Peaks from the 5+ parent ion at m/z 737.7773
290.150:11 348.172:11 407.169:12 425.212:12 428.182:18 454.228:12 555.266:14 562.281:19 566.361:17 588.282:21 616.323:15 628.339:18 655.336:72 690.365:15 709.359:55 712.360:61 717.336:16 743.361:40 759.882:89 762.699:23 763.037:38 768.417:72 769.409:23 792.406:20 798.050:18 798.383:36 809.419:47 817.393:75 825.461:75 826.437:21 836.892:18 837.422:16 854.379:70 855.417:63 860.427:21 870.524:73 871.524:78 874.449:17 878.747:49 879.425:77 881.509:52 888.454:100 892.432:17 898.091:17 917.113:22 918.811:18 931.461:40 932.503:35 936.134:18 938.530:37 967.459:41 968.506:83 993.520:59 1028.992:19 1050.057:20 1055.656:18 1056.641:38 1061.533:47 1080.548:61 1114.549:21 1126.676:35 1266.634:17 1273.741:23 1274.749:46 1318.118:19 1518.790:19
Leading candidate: no reliable match

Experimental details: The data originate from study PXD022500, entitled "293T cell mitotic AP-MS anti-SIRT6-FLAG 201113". Sample from Homo sapiens. Recorded for this sample: strain: HEK293T; material: cells; treatment: paclitaxel (mitotic arrest); time: mitosis; medium: DMEM with 10% fetal bovine serum; extract: anti-FLAG immunoprecipitation, in-gel digest. Peptides were generated by digestion with trypsin. Mass spectrometer Q Exactive HF, fragmentation HCD.